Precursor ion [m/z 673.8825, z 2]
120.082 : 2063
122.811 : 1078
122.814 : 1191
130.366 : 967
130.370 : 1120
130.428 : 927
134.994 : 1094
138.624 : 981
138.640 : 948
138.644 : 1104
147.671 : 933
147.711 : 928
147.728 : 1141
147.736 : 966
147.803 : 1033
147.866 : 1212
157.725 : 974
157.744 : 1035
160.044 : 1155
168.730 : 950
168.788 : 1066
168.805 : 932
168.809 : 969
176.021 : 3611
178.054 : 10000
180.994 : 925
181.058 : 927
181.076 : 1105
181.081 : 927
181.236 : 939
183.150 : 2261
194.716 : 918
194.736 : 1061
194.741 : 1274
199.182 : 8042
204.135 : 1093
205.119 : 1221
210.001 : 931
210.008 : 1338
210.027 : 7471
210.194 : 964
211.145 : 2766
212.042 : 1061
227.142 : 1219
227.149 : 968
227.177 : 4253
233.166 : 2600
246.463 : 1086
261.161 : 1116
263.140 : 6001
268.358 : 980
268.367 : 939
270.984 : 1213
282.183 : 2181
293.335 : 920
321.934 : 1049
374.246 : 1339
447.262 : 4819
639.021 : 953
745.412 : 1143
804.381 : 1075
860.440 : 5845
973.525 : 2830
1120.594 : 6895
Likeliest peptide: IIFIDELDALGK
Certainty: likely
Alternatives: n/a
Neutral mass: 1345.750 Da
Annotated peaks: a2 = 199.182 | y10 = 1120.594 | y8 = 860.440 | b2 = 227.177 | y9 = 973.525 | imm F = 120.082 | b3 = 374.246 | y7 = 745.412 | y2 = 204.135

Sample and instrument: Organism: Candidatus Kuenenia stuttgartensis. Sample conditions: run type: fraction series; strain: CSTR1; material: cell extract; extract: size exclusion fraction F4 (0.5 mL); fraction: F4. The peptides come from proteins digested with trypsin. Mass spectrometer Orbitrap Fusion, fragmentation HCD.